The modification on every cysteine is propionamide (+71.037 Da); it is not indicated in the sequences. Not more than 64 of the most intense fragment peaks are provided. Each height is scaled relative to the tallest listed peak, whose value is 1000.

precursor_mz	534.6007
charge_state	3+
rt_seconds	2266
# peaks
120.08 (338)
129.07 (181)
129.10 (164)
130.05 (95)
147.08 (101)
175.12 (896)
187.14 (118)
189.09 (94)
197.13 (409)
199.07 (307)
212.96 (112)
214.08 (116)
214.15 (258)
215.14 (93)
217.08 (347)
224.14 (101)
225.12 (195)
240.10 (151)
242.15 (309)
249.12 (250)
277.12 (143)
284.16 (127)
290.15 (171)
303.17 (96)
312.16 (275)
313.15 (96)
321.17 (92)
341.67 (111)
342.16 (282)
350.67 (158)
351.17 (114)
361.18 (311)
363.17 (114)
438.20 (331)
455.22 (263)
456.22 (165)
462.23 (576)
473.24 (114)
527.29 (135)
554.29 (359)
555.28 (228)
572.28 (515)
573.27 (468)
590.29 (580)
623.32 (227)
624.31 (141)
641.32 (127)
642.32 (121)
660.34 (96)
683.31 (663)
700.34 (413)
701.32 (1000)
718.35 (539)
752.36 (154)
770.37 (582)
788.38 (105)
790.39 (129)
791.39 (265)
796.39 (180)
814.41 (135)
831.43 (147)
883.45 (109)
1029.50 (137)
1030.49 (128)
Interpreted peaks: [(175.12, "y1"), (189.09, "int. SE-CO"), (197.13, "a2"), (199.07, "int. SE-H2O"), (214.15, "int. IQ-CO"), (217.08, "int. SE"), (225.12, "b2"), (242.15, "int. IQ"), (284.16, "a3"), (290.15, "y2"), (312.16, "b3"), (350.67, "y6-H2O++"), (351.17, "y6-NH3++"), (361.18, "y3"), (438.20, "b5-H2O"), (462.23, "y4"), (527.29, "a6"), (555.28, "b6"), (572.28, "y5-H2O"), (573.27, "y5-NH3"), (590.29, "y5"), (642.32, "b7"), (700.34, "y6-H2O"), (701.32, "y6-NH3"), (718.35, "y6"), (814.41, "y7-NH3"), (831.43, "y7"), (1029.50, "y9-H2O"), (1030.49, "y9-NH3")]
Possible sequences:
* [-17.0265]-QLSSGVSEIQQTADR (prob. 0.90)
Modifications: cyclisation to pyroglutamate on the N-terminus; Molecular formula: C65H108N20O27; Precursor mass error: +6.9 ppm; Protein: Heat shock protein beta-1 (HSPB1, Q3T149); Residues whose order the peaks leave open: Q1-L2, S4-V6

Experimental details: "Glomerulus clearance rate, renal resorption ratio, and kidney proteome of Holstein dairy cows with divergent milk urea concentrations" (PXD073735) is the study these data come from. Derived from Bos taurus. Protein digestion was performed with trypsin. Mass spectrometer: Q Exactive HF.